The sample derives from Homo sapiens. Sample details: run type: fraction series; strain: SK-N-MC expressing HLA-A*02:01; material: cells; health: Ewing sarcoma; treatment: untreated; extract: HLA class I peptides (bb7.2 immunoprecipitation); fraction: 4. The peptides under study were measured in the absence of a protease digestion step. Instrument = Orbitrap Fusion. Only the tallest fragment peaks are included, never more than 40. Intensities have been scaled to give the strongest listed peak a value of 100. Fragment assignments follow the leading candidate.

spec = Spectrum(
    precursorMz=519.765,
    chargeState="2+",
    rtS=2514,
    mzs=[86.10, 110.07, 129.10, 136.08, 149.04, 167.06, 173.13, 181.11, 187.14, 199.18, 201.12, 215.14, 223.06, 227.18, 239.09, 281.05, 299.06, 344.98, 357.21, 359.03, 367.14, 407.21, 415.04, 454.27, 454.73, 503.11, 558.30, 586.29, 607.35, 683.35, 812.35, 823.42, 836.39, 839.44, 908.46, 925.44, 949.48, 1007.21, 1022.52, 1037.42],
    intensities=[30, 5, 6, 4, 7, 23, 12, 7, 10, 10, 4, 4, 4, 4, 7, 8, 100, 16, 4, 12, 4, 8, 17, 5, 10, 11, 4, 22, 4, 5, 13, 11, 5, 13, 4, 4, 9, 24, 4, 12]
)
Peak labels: 812.35 [y_7], 925.44 [y_8], 227.18 [b_2], 949.48 [b_8], 199.18 [a_2], 86.10 [imm. L/I], 110.07 [imm. H]
Peptide call: LLDNHLNEA [0.90]
Modified residues: none
Elemental formula: C44H71N13O16
Intensity explained: 16%
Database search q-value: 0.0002
Protein match: Solute carrier family 45 member 4 (SLC45A4, Q5BKX6)
Residues: 373-381
Species: Homo sapiens
Measured neutral mass: 1037.515 Da
Residues whose order the peaks leave open: D3-E8
Looks chimeric with: SIDRNPPQL, charge 2, m/z 520.28; its peaks: 201.12 [b_2], 357.21 [y_3], 454.27 [y_4], 586.29 [b_5], 683.35 [b_6], 839.44 [y_7], 908.46 [b_8]